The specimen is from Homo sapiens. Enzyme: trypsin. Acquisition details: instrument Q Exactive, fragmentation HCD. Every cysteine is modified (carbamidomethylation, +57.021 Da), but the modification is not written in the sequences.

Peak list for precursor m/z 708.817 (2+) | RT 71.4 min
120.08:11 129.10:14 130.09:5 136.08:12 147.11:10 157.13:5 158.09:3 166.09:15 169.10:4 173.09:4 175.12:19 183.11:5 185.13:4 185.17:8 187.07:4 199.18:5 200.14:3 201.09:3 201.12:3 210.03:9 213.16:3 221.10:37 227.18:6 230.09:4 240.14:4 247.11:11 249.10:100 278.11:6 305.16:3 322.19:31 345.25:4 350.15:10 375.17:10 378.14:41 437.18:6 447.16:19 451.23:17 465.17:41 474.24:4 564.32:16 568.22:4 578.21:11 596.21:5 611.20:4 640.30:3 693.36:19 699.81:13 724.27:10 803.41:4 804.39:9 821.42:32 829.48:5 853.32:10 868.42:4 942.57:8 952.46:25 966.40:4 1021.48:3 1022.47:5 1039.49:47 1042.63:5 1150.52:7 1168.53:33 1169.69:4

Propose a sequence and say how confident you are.
(pyro)-QHESMQELEFR
Chance of being right: 99%
Could also be: none

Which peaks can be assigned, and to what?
{"120.08": "Imm-F", "158.09": "y1-NH3", "175.12": "y1", "221.10": "a2", "249.10": "b2", "305.16": "y2-NH3", "322.19": "y2", "350.15": "a3", "378.14": "b3", "437.18": "a4", "447.16": "b4-H2O", "451.23": "y3", "465.17": "b4", "564.32": "y4", "568.22": "a5", "578.21": "b5-H2O", "596.21": "b5", "693.36": "y5", "699.81": "precursor-H2O++", "724.27": "b6", "803.41": "y6-H2O", "804.39": "y6-NH3", "821.42": "y6", "853.32": "b7", "952.46": "y7", "966.40": "b8", "1021.48": "y8-H2O", "1022.47": "y8-NH3", "1039.49": "y8", "1150.52": "y9-H2O", "1168.53": "y9"}

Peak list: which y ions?
y1, y2, y3, y4, y5, y6, y7, y8 and y9.